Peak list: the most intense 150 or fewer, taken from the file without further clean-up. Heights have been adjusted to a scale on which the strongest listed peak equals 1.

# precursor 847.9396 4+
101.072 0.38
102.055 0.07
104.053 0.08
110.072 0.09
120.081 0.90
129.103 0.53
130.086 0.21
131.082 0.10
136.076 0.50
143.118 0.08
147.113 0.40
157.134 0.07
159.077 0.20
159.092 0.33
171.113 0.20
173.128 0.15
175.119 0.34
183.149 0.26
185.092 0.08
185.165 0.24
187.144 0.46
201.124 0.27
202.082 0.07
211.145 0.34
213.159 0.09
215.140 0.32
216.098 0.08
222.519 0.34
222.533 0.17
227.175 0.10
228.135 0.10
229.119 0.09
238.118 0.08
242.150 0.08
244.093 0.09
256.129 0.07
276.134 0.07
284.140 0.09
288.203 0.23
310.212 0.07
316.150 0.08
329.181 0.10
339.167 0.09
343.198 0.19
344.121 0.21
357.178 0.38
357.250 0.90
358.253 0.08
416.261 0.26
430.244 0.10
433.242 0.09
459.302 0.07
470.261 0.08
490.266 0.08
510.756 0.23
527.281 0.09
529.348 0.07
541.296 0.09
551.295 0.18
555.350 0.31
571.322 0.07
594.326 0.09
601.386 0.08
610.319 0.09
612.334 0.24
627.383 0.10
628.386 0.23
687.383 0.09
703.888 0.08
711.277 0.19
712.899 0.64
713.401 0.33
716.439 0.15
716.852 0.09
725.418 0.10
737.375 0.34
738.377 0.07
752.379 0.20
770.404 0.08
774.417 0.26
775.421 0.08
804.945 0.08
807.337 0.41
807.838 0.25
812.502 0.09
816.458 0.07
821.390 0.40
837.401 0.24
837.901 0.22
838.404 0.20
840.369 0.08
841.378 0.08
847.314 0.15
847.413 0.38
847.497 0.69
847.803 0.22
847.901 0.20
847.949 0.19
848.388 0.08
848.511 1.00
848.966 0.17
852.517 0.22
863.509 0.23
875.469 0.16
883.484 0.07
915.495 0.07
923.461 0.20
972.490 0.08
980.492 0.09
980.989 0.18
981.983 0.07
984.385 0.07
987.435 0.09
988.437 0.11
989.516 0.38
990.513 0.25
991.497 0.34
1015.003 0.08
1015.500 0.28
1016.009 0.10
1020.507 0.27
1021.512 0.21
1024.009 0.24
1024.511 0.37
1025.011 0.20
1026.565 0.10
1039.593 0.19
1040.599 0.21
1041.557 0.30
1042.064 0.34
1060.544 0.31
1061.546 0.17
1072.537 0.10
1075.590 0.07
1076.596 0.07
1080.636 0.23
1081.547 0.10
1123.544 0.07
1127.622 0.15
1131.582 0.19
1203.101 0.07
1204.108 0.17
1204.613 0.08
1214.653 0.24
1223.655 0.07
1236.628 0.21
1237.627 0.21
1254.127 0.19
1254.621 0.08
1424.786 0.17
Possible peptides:
1. ASPSATLAALTGSTISNTLKEDQAANTSC[Carbamidomethyl]GLPLK, probability 90%
Mods: carbamidomethylation on C29 | Molecular formula: C142H242N40O53S | Calculated mass: 3387.7192 Da | Error: +3.0 ppm | Cleavages seen: 16 of 33 | Order not shown by the fragments: A1-S2, S4-A9, S13-I15, N17-Q23, C29-L31, P32-L33
Annotation:
| m/z | ion |
|---|---|
| 101.072 | imm(Q) |
| 102.055 | imm(E) |
| 129.103 | y1-H2O |
| 130.086 | y1-NH3 |
| 131.082 | a2 |
| 147.113 | y1 |
| 159.077 | b2 |
| 228.135 | a3 |
| 238.118 | b3-H2O |
| 256.129 | b3 |
| 329.181 | internal-NTL |
| 343.198 | internal-ALTG |
| 357.178 | internal-PSAT |
| 357.250 | y3 |
| 358.253 | y3 13C |
| 470.261 | internal-PSATL |
| 541.296 | internal-PSATLA |
| 610.319 | b7-H2O |
| 687.383 | y6 |
| 770.404 | b9 |
| 774.417 | y7 |
| 775.421 | y7 13C |
| 875.469 | y8 |
| 883.484 | b10 |
| 972.490 | y9-NH3 |
| 980.492 | y18++ |
| 980.989 | y18++ 13C |
| 989.516 | y9 |
| 990.513 | y9 13C |
| 1015.003 | y19-H2O++ |
| 1015.500 | y19-NH3++ |
| 1016.009 | y19-NH3++ 13C |
| 1024.009 | y19++ |
| 1024.511 | y19++ 13C |
| 1025.011 | y19++ 13C2 |
| 1041.557 | b12 |
| 1060.544 | y10 |
| 1061.546 | y10 13C |
| 1131.582 | y11 |
| 1203.101 | y23++ |

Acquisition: The sample was obtained from Homo sapiens. Recorded for this sample: material: kidney tissue; method: LC-MS/MS, Q Exactive HF. Digestion of the proteins employed trypsin. Ion dissociation was performed by HCD.